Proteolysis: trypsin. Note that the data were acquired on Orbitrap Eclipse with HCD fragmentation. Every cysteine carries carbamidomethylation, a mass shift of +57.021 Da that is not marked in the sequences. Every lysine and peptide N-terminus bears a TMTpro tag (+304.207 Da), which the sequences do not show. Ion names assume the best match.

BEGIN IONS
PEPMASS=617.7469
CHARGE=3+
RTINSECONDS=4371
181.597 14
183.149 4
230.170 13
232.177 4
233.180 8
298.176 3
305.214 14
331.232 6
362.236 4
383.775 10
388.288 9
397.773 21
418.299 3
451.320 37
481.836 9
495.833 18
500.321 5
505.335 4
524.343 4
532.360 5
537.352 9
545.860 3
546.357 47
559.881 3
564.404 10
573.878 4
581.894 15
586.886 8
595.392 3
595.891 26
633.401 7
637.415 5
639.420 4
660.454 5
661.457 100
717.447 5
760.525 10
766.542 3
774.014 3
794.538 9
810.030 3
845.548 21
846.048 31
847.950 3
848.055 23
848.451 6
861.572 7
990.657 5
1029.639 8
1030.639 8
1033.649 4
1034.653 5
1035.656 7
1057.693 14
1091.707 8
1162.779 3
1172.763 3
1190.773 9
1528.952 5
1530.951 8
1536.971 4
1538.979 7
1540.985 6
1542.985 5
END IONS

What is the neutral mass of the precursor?
That works out to 1850.219 Da: (m/z − 1.00728) × 3.

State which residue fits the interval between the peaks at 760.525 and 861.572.
Gap of 101.047 observed, consistent with residue mass 101.048 for threonine (T).

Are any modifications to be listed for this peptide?
None to report.

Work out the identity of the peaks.
298.176 = int. PVT | 305.214 = intact tag | 331.232 = y3²⁺ | 362.236 = b1 | 397.773 = b2²⁺ | 451.320 = y1 | 495.833 = b4²⁺ | 537.352 = b5-H2O²⁺ | 546.357 = b5²⁺ | 564.404 = y2 | 586.886 = b6-H2O²⁺ | 595.891 = b6²⁺ | 661.457 = y3 | 760.525 = y4 | 766.542 = a2 | 794.538 = b2 | 861.572 = y5 | 990.657 = b4 | 1057.693 = y7 | 1091.707 = b5 | 1162.779 = a6 | 1172.763 = b6-H2O | 1190.773 = b6

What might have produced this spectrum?
1. GKPVTVPLK, probability 99%

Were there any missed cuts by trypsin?
No, none.